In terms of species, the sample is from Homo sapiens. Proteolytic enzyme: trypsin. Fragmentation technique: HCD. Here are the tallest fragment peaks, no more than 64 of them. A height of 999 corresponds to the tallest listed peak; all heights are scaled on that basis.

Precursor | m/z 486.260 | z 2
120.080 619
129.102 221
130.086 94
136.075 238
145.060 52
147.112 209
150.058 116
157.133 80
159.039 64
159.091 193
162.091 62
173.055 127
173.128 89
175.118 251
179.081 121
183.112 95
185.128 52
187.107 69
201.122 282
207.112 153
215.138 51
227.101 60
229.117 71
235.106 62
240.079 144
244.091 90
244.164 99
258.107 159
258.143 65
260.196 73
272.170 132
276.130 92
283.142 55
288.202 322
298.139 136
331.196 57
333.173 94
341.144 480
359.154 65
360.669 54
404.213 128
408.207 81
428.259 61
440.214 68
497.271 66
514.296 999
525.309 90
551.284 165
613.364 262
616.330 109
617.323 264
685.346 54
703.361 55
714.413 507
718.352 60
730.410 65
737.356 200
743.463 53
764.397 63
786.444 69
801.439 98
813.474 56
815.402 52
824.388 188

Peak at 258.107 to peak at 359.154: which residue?
The two peaks differ by 101.047; this matches threonine (T), residue mass 101.048.

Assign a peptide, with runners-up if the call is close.
- [Carbamyl]-DVTVPELR [high, 99%]

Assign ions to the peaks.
{"b1": 159.039, "y1": 175.118, "b2": 258.107, "y2": 288.202, "b3-H2O": 341.144, "b3": 359.154, "b4-H2O": 440.214, "y4-NH3": 497.271, "y4": 514.296, "y5": 613.364, "y6": 714.413, "y7": 813.474}

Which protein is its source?
NADPH:adrenodoxin oxidoreductase, mitochondrial (FDXR, P22570), residues 116 to 123.

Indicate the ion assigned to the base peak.
m/z 514.296 is y4: the last 4 residues (PELR), charge 1+.

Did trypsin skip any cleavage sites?
No missed sites.

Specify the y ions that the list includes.
y1, y2, y4, y5, y6 and y7.